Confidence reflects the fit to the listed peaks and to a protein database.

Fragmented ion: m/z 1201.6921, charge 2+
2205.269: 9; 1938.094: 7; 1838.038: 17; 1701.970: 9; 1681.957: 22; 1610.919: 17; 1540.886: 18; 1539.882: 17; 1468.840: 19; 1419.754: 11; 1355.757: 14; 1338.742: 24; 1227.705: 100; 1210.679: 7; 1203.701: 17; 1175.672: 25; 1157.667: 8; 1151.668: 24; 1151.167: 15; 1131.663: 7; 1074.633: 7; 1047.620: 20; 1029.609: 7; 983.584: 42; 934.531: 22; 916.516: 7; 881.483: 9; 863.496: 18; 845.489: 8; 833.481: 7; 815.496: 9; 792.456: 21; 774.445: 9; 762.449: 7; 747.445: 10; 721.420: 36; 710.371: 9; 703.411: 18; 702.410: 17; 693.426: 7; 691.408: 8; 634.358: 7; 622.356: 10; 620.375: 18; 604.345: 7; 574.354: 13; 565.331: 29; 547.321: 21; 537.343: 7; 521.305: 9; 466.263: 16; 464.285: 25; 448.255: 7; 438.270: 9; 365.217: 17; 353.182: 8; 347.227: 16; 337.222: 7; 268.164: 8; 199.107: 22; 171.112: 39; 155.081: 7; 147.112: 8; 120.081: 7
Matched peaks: [(147.112, "y1 +K"), (347.227, "y3 +SL"), (574.354, "y5 +NI"), (702.410, "y6 +Q"), (815.496, "y7 +L"), (983.584, "y9 +PA"), (1227.705, "y11 +PF"), (1355.757, "y12 +Q"), (1468.840, "y13 +L"), (1539.882, "y14 +A"), (1610.919, "y15 +A"), (1681.957, "y16 +A"), (1838.038, "y18 +GV"), (1151.167, "y23²⁺"), (199.107, "b2 +TP"), (353.182, "b4 +PG"), (466.263, "b5 +L"), (565.331, "b6 +V"), (622.356, "b7 +G"), (721.420, "b8 +V"), (792.456, "b9 +A"), (863.496, "b10 +A"), (934.531, "b11 +A"), (1047.620, "b12 +L"), (1175.672, "b13 +Q"), (1210.679, "y11-NH3"), (1338.742, "y12-NH3"), (448.255, "b5-H2O"), (547.321, "b6-H2O"), (604.345, "b7-H2O"), (703.411, "b8-H2O"), (774.445, "b9-H2O"), (845.489, "b10-H2O"), (916.516, "b11-H2O"), (1029.609, "b12-H2O"), (1157.667, "b13-H2O"), (171.112, "a2"), (268.164, "a3"), (438.270, "a5"), (693.426, "a8"), (155.081, "internal-PG"), (365.217, "internal-PPGL"), (464.285, "internal-PPGLV"), (521.305, "internal-PPGLVG"), (120.081, "imm. F"), (1151.668, "y23²⁺ M+1"), (1540.886, "y14 M+1")]
ID: TPPGLVGVAAALQPFPALQNISLK
Reliability: 99%
Mods: none; Precursor error: -1.5 ppm; Protein match: TBC1 domain family member 2A (TBC1D2, Q9BYX2); Protein positions: 186-209; Protein's organism: Homo sapiens; Residues whose order the peaks leave open: P3-G4, P14-F15, P16-A17, N20-I21, S22-L23

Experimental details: Sampled organism(s): Homo sapiens. The digestion used trypsin. Fragmented by HCD.